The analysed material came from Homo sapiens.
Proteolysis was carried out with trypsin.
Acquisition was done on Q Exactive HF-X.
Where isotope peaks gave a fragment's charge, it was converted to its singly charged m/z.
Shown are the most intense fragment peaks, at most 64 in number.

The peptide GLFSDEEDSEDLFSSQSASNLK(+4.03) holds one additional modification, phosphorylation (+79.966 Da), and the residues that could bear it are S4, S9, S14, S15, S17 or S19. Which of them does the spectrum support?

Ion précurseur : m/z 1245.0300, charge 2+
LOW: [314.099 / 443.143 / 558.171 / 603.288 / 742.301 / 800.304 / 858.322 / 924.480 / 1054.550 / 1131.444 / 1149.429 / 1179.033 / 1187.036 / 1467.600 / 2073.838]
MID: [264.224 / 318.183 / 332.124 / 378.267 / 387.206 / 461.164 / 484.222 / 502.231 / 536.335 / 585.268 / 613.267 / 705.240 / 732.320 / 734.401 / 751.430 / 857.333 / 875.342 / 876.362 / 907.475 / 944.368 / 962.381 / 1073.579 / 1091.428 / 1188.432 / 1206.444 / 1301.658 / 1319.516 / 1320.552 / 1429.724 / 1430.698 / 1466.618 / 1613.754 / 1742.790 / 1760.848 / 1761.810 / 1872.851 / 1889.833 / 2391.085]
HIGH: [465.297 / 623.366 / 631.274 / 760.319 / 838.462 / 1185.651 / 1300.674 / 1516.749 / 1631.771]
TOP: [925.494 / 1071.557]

y14 at 1516.749 and y15 at 1631.771 can be matched with the modification on S4, but not with it on S9. S4 fits y9 at 925.494, y11 at 1185.651 and y15 at 1631.771; the alternative, S14, fails to. A fit to y8 at 838.462, y9 at 925.494 and y15 at 1631.771 is obtained with S4 and not with S15. The modification is assigned to S4: GLFS(+79.97)DEEDSEDLFSSQSASNLK(+4.03).

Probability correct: 99%
Labelled peaks:
* 925.494 = y9
* 838.462 = y8
* 1631.771 = y15
* 623.366 = y6
* 1185.651 = y11
* 631.274 = b6-H3PO4
* 1300.674 = y12
* 1516.749 = y14
* 465.297 = y4
* 760.319 = b7-H3PO4
* 1429.724 = y13
* 536.335 = y5
* 502.231 = b5-H3PO4
* 751.430 = y7
* 378.267 = y3
* 875.342 = b8-H3PO4
* 1742.790 = y16-H2O
* 264.224 = y2
* 1206.444 = b11-H3PO4
* 962.381 = b9-H3PO4
* 1091.428 = b10-H3PO4
* 734.401 = y7-NH3
* 1466.618 = b13-H3PO4
* 907.475 = y9-H2O
* 1613.754 = y15-H2O
* 318.183 = b3
* 1872.851 = y17-NH3
* 387.206 = b4-H3PO4
* 1054.550 = y10-H2O